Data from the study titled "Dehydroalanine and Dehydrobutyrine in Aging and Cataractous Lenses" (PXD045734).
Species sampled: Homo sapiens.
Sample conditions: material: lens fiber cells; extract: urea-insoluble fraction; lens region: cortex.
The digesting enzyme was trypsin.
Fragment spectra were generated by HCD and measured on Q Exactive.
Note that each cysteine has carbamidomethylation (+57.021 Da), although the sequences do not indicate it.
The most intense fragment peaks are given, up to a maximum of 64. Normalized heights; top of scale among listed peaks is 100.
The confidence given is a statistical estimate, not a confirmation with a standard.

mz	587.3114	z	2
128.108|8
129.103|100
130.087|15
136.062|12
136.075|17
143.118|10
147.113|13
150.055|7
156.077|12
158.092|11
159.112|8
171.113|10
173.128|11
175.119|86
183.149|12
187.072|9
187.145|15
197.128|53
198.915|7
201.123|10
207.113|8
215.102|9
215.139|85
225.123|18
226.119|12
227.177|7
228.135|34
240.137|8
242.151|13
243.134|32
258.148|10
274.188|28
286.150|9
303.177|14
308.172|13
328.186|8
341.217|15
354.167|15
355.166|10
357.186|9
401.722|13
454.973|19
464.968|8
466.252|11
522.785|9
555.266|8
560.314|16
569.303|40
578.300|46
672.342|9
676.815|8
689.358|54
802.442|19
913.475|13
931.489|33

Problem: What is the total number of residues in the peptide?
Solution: Length: 9 residues.

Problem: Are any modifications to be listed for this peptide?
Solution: Yes, report deamidation on Q5.

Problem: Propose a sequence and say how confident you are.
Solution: ELELQ(+0.98)KEQR - 99%

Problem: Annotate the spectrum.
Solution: y1-NH3 = 158.092, y1 = 175.119, a2 = 215.139, b2-H2O = 225.123, b2 = 243.134, y2-NH3 = 286.150, y2 = 303.177, b3-H2O = 354.167, y6++ = 401.722, y7++ = 466.252, y8++ = 522.785, y4 = 560.314, precursor-H2O++ = 578.300, y5 = 689.358, y6 = 802.442, y7-H2O = 913.475, y7 = 931.489